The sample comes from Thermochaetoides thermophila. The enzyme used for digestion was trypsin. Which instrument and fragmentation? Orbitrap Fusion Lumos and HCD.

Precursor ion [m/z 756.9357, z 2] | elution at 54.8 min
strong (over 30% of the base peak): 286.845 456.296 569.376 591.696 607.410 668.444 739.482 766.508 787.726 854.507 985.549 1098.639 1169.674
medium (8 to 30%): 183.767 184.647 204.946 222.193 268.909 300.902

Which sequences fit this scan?
VLMALMDAVIPAIR
Certainty: near certain

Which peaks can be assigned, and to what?
y4 456.296 | y5 569.376 | y6 668.444 | y7 739.482 | y8 854.507 | y9 985.549 | y10 1098.639 | y11 1169.674

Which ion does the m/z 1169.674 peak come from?
The peak at m/z 1169.674 is assigned to y11, which represents the last 11 residues (ALMDAVIPAIR), charge 1+.

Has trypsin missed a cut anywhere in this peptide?
No missed sites.